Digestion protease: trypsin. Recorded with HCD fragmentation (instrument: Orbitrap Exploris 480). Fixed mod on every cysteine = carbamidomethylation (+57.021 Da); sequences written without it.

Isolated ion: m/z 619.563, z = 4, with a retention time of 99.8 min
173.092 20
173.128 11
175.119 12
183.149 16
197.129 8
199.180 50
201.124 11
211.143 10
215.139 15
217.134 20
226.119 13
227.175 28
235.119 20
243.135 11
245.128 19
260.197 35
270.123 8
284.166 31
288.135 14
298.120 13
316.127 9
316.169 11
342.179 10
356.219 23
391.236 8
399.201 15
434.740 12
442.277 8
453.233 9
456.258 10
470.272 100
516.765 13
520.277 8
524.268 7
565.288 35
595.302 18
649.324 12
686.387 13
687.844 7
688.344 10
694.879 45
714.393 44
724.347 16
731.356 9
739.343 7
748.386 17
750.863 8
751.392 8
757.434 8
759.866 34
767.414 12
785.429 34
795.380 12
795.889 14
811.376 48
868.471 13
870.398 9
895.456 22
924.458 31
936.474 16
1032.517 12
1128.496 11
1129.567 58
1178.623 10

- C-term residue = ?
  Residue: lysine (K).

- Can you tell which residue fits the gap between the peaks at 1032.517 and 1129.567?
  The residue matching the gap of 97.050 is proline (P), residue mass 97.053.

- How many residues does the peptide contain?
  24 residues.

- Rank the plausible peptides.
  KQGGVPFATAGSGSTPHFVEEMLK, 99%

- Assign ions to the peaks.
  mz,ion
470.272,b5
1129.567,y9
714.393,b7
260.197,y2
565.288,y9++
759.866,y14++
785.429,b8
284.166,b6++
895.456,y7
217.134,internal PF-CO
173.092,internal AT
235.119,internal PH
245.128,internal PF
748.386,y6
795.889,y15++ isotope
868.471,b9-H2O
516.765,y8++
795.380,y15++
767.414,b8-H2O
649.324,y5
1032.517,y8
434.740,b9-H2O++
342.179,internal QGGV
688.344,y12++ isotope
731.356,y13++
750.863,y14-H2O++
391.236,y3
197.129,internal VP
520.277,y4
757.434,a8
442.277,a5
739.343,internal PHFVEE
687.844,y12++

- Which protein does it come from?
  Extra-cytoplasmic Solute Receptor (bug, Q1LIS8), residues 150 to 173.